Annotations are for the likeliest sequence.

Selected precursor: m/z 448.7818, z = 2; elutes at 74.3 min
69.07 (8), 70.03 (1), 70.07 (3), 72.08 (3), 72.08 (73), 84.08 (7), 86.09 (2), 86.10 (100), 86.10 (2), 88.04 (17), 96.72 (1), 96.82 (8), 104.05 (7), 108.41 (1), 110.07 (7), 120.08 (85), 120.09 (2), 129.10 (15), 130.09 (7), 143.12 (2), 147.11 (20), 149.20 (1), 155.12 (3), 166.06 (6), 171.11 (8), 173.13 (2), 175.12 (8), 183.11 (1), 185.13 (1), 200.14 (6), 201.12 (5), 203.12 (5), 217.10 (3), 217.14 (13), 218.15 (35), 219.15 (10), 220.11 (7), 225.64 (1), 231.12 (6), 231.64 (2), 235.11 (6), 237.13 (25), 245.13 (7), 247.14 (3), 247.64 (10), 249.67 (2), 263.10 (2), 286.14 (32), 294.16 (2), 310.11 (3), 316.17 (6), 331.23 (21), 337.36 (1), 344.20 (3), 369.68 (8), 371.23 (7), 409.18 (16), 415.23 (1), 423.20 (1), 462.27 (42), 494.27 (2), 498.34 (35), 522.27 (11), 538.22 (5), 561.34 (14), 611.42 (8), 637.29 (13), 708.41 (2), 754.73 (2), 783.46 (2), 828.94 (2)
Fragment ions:
- 70.07: immonium P
- 86.10: immonium L/I
- 88.04: immonium D
- 143.12: a2+
- 171.11: b2+
- 175.12: y1+
- 249.67: y4++
- 286.14: b3+
- 498.34: y4+
- 611.42: y5+
Candidate sequences:
#1 IGDLPIIR (confidence 95%)
Formula: C41H73N11O11
Share of listed intensity explained: 27%
Cleavages seen: 4 of 7
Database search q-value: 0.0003
Organism: Escherichia coli
Neutral mass: 895.549 Da
Likely interfering peptide: VHGDIDFVMLAK (3+, m/z 448.90): y1+ 147.11, y2+ 218.15, b2+ 237.13, b3+ 294.16, y3+ 331.23, b4+ 409.18, y4+ 462.27, b5+ 522.27, y5+ 561.34, b6+ 637.29, y6+ 708.41

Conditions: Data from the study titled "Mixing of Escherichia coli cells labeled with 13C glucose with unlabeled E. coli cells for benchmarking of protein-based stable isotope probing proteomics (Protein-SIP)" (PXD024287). Derived from Escherichia coli. Proteins were cut into peptides with trypsin. Peptides were fragmented with HCD and the spectra were recorded on Q Exactive Plus.